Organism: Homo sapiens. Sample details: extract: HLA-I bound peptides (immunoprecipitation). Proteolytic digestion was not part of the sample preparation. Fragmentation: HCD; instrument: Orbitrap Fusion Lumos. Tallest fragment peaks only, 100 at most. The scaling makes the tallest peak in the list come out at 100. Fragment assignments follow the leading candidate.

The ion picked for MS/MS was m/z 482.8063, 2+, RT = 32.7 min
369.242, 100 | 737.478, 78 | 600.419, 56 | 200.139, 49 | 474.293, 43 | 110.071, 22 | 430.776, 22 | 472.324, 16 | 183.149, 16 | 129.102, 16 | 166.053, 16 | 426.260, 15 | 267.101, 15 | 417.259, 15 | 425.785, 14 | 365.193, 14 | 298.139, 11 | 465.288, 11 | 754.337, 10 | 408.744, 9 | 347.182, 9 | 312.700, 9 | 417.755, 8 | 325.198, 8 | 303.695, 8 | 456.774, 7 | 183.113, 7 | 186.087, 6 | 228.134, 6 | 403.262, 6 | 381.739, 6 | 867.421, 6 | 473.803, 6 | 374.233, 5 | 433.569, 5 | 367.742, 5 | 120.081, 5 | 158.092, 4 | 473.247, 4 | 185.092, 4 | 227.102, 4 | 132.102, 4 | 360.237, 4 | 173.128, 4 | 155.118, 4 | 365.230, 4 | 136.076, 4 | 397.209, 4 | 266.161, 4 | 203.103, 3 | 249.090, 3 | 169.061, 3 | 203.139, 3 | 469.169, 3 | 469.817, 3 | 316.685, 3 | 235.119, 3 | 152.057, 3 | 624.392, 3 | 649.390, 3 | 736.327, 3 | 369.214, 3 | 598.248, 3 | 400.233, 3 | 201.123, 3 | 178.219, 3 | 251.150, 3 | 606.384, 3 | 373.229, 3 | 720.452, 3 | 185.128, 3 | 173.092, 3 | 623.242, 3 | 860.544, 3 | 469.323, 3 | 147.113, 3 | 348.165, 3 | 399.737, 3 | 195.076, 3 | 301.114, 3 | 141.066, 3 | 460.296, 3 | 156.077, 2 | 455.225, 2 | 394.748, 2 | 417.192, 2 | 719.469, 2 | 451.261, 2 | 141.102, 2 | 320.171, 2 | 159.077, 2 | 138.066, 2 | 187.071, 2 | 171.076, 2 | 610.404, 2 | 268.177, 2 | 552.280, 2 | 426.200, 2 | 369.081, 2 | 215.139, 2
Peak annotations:
110.071 Imm-H
132.102 y1+
185.128 y2-H2O+
200.139 a2+
203.139 y2+
228.134 b2+
251.150 internal-LH
266.161 internal-HK
316.685 b5-NH3++
325.198 b5++
347.182 b3-H2O+
348.165 b3-NH3+
365.193 b3+
369.242 y6++
373.229 b6-NH3++
381.739 b6++
408.744 b7-NH3++
417.259 b7++
425.785 y7++
469.323 internal-KRIA
472.324 y4+
473.803 prec-H2O++
474.293 prec-NH3++
600.419 y5+
649.390 b5+
720.452 y6-NH3+
737.478 y6+
Sequences that fit:
- NLHKRIAL (99%)
Chemical formula: C43H77N15O10; Monoisotopic mass: 963.5978 Da; Precursor mass error: +0.3 ppm; Matched intensity: 58%; Backbone bonds with an ion: 7 of 7; Observed mass: 963.598 Da; Stretches of unproven order: none